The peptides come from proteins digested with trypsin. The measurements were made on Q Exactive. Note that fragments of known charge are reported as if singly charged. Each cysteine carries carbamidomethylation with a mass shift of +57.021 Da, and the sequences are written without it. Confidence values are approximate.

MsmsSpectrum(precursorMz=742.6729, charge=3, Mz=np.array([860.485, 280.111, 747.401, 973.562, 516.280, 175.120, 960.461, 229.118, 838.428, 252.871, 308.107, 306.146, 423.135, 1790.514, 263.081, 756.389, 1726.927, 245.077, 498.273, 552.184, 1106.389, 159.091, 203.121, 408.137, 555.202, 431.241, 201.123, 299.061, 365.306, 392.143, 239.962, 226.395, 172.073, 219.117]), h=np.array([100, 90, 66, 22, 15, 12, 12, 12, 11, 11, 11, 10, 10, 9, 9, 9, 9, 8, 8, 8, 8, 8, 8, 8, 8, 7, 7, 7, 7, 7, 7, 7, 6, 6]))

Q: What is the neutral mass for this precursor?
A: M = (m/z − 1.00728) × 3 = 2224.997 Da.

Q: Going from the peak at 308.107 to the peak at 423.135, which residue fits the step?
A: Observed difference: 115.028. Matching residue: aspartate (D). Residue mass: 115.027.

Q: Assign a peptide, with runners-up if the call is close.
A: CFDEYFEDFIISDELRK (high)

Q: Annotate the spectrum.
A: 860.485: y7, 280.111: a2, 747.401: y6, 973.562: y8, 308.107: b2, 423.135: b3, 756.389: y12 2+, 245.077: int(DE), 552.184: b4, 1106.389: b8, 201.123: int(IS), 392.143: int(FDE)

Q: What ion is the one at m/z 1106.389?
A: Ion b8 is the peak at m/z 1106.389: the first 8 residues (CFDEYFED), charge 1+.

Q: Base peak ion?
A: m/z 860.485 represents y7, namely the last 7 residues (ISDELRK), charge 1+.

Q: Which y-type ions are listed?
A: y6, y7, y8 and y12.

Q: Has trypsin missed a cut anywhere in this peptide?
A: 1, after R16.